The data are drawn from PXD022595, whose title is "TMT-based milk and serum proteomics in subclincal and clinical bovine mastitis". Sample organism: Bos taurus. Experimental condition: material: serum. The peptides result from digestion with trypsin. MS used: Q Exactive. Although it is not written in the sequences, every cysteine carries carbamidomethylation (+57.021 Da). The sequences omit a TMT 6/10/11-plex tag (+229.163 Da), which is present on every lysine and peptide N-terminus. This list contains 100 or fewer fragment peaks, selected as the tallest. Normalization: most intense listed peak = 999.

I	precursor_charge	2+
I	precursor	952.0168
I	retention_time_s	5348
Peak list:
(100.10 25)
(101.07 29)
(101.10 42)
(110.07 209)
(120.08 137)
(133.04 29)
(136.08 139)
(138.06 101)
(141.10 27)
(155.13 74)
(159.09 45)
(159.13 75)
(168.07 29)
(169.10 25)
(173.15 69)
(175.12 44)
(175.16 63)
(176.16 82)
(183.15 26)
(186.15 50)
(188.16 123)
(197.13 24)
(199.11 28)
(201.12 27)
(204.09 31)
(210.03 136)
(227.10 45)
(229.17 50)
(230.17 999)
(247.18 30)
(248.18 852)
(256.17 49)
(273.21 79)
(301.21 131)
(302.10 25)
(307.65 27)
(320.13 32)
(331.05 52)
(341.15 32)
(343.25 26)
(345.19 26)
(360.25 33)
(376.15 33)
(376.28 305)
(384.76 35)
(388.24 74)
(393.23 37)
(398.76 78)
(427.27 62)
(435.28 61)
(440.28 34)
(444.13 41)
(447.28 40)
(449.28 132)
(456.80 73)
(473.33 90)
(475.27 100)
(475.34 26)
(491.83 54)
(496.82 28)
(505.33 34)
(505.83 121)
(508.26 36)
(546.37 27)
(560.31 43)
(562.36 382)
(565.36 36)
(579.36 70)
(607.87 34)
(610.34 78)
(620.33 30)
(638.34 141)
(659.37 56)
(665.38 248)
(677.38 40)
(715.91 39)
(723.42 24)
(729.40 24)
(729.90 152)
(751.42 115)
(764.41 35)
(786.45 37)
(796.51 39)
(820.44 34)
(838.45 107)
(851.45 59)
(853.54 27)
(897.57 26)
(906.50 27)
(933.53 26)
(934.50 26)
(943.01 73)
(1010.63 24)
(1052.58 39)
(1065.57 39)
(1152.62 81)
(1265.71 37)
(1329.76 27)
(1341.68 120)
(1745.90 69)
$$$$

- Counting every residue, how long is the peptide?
  Residues: 13.

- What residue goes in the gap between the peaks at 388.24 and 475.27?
  It works out to 87.03, which fits serine (S) (residue mass 87.03).

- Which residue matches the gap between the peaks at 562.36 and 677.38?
  The distance between the peaks is 115.02, which fits the residue mass of aspartate (D), 115.03.

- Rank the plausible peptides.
  ASSYLSLTSSDWK 99%

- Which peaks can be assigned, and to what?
  136.08: immonium Y | 159.09: immonium W | 230.17: tag ion | 273.21: a1+ | 301.21: b1+ | 360.25: a2+ | 376.28: y1+ | 388.24: b2+ | 447.28: a3+ | 475.27: b3+ | 562.36: y2+ | 610.34: a4+ | 620.33: b4-H2O+ | 638.34: b4+ | 659.37: y3-H2O+ | 677.38: y3+ | 723.42: a5+ | 751.42: b5+ | 764.41: y4+ | 820.44: b6-H2O+ | 838.45: b6+ | 851.45: y5+ | 933.53: b7-H2O+ | 943.01: precursor-H2O++ | 1052.58: b8+ | 1152.62: y8+ | 1265.71: y9+ | 1341.68: b11+